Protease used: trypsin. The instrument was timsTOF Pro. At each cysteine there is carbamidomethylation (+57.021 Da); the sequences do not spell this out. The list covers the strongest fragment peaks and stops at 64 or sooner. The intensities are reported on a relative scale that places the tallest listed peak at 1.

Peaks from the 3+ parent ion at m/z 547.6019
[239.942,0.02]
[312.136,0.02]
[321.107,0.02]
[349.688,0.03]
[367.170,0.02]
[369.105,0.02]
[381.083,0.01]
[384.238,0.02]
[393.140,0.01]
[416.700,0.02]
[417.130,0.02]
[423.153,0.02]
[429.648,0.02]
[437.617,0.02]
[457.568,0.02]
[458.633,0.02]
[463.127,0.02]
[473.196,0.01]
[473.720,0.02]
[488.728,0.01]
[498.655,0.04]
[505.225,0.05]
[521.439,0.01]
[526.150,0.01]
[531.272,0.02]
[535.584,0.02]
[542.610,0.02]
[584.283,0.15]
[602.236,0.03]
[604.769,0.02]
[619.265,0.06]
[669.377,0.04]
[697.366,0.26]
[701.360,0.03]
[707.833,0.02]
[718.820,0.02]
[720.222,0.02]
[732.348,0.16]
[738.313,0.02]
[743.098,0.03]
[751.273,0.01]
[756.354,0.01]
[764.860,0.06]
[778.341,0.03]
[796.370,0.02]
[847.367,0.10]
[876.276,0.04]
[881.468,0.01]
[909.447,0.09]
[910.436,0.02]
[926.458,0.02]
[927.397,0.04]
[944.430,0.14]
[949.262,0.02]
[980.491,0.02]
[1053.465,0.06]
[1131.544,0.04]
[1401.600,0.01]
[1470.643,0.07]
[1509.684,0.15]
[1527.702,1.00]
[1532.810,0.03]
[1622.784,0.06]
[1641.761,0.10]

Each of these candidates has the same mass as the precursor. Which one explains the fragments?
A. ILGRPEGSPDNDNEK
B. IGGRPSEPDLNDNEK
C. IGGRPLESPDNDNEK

B; IGGRPSEPDLNDNEK.

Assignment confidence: secure
Marked peaks:
b4: 384.238
y4: 505.225
y5-NH3: 602.236
y5: 619.265
b7: 697.366
y6: 732.348
y7: 847.367
b9: 909.447
y8-NH3: 927.397
y8: 944.430
y14-H2O: 1509.684
y14: 1527.702